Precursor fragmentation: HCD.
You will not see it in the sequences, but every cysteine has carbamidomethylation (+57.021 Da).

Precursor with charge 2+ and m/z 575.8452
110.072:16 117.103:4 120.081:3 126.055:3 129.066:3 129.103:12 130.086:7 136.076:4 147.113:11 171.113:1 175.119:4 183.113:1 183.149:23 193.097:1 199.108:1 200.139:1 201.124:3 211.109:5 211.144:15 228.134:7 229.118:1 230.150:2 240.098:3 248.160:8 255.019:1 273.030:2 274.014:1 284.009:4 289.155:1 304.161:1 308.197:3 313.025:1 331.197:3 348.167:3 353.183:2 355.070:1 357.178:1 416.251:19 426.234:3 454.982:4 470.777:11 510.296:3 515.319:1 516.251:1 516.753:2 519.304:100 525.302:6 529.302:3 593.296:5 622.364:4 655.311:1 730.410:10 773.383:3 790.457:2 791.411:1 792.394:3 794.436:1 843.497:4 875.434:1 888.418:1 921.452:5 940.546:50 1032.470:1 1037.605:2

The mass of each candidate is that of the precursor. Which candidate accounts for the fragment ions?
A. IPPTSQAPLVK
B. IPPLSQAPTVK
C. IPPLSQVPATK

Best fit: C
Series b and y, matched ions: 8 for A, 10 for B and 12 for C.

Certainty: 99%
Peak annotations:
  147.113 y1
  248.160 y2
  416.251 y4
  515.319 y5
  730.410 y7
  843.497 y8
  940.546 y9
  470.777 y9++
  1037.605 y10
  519.304 y10++
  211.144 b2
  308.197 b3
  129.103 y1-H2O
  130.086 y1-NH3
  230.150 y2-H2O
  510.296 y10-H2O++
  183.149 a2
  183.113 internal-LS-H2O
  200.139 internal-QV-CO
  201.124 internal-LS
  228.134 internal-QV
  426.234 internal-PLSQ
  525.302 internal-PLSQV